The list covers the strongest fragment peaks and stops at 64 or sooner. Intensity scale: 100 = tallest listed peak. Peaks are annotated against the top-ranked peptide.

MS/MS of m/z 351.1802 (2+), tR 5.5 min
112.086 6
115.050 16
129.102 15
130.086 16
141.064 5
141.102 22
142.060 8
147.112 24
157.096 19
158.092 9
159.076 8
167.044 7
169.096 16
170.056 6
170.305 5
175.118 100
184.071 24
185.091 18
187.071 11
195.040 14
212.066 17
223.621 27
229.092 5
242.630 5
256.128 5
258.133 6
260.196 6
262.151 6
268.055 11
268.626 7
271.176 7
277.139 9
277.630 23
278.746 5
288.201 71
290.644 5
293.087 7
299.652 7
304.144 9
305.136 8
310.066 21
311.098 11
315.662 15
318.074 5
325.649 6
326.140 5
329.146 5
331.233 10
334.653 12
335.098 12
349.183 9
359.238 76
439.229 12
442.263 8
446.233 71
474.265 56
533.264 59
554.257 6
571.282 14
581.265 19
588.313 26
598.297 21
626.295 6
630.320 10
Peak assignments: y1 +R at 175.118, y2 +S at 262.151, y3 +S at 349.183, y4 +P at 446.233, y4^2+ at 223.621, y5 +S at 533.264, y6 +P at 630.320, y6^2+ at 315.662, b2 +AP at 169.096, b3 +S at 256.128, y1-NH3 at 158.092, y5-H2O^2+ at 258.133, a2 at 141.102, R-NH3 immonium at 112.086
Proposed sequence: APSPSSR (0.99)
Monoisotopic mass: 700.3504 Da; Precursor error: -6.5 ppm; Intensity explained: 33%; Cleavages seen: 6 of 6; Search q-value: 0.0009; Protein: Serine/arginine repetitive matrix protein 2 (SRRM2, Q9UQ35); Residues: 2424-2430; Measured neutral mass: 700.346 Da

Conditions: This one is from Homo sapiens. Conditions of this sample: strain: A549; material: cell lysate immunoprecipitate; extract: anti-FLAG immunoprecipitation. The peptides come from proteins digested with trypsin. MS2 spectra: HCD, acquired on Orbitrap Exploris 480.